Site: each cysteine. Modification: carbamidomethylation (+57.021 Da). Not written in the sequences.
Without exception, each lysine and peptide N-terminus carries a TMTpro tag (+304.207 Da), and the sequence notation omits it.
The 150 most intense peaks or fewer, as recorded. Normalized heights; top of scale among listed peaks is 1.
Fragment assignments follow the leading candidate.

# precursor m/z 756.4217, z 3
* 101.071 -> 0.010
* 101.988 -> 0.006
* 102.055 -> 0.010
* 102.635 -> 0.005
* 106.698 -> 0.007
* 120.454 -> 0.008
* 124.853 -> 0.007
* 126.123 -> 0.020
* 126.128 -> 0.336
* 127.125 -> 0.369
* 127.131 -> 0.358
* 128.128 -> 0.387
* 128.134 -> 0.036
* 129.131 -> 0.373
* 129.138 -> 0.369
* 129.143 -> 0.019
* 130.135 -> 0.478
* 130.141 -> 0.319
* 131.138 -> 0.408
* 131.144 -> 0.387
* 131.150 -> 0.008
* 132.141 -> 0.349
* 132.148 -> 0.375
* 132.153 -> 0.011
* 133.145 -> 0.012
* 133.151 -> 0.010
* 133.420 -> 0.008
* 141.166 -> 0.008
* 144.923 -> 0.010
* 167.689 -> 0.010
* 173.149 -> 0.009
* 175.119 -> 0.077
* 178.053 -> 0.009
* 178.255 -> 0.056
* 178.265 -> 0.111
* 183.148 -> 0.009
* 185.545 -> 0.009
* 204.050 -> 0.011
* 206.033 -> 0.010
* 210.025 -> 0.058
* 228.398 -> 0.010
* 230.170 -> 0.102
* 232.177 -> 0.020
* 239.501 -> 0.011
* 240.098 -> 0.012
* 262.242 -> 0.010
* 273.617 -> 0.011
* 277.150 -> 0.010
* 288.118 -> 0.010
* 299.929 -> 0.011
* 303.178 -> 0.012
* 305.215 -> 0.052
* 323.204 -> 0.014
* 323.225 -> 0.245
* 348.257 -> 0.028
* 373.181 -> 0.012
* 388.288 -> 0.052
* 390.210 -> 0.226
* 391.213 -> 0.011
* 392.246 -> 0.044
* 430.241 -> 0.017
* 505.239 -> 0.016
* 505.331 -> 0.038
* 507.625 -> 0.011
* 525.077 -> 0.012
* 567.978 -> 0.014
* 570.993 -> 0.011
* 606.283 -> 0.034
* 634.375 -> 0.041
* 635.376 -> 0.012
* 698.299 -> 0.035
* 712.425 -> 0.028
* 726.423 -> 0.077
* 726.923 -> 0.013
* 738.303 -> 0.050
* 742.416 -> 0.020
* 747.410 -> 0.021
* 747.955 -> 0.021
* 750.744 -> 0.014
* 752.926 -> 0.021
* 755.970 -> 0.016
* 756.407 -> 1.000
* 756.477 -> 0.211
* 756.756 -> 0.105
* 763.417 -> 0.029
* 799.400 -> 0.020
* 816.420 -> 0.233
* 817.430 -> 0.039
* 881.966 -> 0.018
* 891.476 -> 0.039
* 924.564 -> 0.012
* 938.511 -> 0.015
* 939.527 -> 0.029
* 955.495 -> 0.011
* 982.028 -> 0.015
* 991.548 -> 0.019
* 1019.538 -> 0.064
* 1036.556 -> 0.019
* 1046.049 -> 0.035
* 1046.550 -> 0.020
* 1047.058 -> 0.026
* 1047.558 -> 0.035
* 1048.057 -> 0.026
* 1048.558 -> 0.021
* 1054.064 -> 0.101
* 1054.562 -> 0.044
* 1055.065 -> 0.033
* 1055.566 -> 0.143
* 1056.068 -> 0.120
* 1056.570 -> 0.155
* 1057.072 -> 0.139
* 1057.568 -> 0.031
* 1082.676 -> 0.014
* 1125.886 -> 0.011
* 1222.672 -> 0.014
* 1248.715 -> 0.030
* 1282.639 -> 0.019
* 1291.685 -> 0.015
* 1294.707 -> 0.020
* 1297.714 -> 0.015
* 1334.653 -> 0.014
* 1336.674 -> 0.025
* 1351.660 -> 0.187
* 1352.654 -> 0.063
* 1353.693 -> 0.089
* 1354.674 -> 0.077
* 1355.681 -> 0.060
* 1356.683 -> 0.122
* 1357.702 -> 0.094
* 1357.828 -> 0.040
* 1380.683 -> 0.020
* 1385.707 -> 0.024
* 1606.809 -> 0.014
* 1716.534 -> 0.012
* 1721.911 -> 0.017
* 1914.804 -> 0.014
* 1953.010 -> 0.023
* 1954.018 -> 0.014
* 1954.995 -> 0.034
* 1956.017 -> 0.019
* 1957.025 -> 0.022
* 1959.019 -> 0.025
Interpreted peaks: y(1) +R at 175.119, y(2) +Q at 303.178, y(3) +S at 390.210, y(4) +D at 505.239, y(5) +T at 606.283, y(7) +PL at 816.420, y(8) +K at 1248.715, y(10)^2+ +QQ at 752.926, y(12)^2+ +EE at 881.966, y(13)^2+ +I at 938.511, b(1) +S at 392.246, b(2) +I at 505.331, b(3) +E at 634.375, b(4) +E at 763.417, b(5) +Q at 891.476, b(6) +Q at 1019.538, b(7)^2+ +K at 726.423, b(11)^2+ at 939.527, y(3)-17 at 373.181, y(7)-17 at 799.400, p-17^3+ at 750.744, Q immonium at 101.071, E immonium at 102.055, whole tag at 305.215, reporter ion at 126.123, reporter ion at 126.128, reporter ion at 127.125, reporter ion at 127.131, reporter ion at 128.128, reporter ion at 128.134, reporter ion at 129.131, reporter ion at 129.138, reporter ion at 129.143, reporter ion at 130.135, reporter ion at 130.141, reporter ion at 131.138, reporter ion at 131.144, reporter ion at 131.150, reporter ion at 132.141, reporter ion at 132.148, reporter ion at 132.153, reporter ion at 133.145, reporter ion at 133.151, y(3) 13C at 391.213, b(3) 13C at 635.376, b(7)^2+ 13C at 726.923, y(7) 13C at 817.430
Candidate: SIEEQQKPLTDSQR 99%
Molecular formula: C84[13C]14H165N23[15N]4O33
Calculated mass: 2266.2414 Da
Bond coverage: 12 of 13
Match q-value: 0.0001
Observed mass: 2266.243 Da

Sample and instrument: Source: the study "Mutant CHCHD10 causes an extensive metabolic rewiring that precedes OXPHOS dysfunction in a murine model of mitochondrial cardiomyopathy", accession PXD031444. The origin of the sample is Mus musculus. Conditions of this sample: material: heart. Proteins were proteolysed with trypsin. Mass spectrometer Orbitrap Fusion Lumos, fragmentation HCD.